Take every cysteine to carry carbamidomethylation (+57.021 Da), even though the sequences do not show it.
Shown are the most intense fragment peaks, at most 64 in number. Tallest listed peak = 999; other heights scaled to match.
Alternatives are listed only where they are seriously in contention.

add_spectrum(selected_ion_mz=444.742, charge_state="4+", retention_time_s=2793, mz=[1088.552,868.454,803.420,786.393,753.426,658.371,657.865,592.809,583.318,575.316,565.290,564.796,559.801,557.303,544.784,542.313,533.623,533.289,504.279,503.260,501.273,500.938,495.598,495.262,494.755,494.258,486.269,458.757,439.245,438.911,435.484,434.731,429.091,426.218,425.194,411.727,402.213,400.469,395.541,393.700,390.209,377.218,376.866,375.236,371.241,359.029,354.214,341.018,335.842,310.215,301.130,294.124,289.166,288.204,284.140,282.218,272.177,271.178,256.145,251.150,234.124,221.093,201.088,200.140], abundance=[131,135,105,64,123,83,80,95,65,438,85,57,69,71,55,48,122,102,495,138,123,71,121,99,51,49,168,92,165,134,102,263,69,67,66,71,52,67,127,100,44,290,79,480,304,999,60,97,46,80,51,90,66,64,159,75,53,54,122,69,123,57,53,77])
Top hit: KLHYFNLN(deam)GLAESIR (0.95)
PTMs: deamidation on N8
Cleavages seen: 8 of 14
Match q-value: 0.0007
Source protein: glutathione transferase (LOC113510337, A0A6J1W9D2)
Position in protein: 4-18
Organism: Galleria mellonella
Neutral mass: 1774.939 Da
Labelled peaks:
- 271.178: y2-17
- 288.204: y2
- 375.236: y3
- 393.700: b6-17^2
- 402.213: b6^2
- 458.757: b7^2
- 486.269: y4-18
- 504.279: y4
- 542.313: b4
- 544.784: b9^2
- 557.303: y5-18
- 575.316: y5
- 592.809: b10-17^2
- 786.393: b6-17
- 803.420: b6
- 1088.552: b9

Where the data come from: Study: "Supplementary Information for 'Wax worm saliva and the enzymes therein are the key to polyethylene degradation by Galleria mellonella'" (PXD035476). Origin (species): Galleria mellonella. Experimental condition: material: saliva; time: larva; medium: beeswax. Protease used: trypsin. Instrument | Q Exactive HF.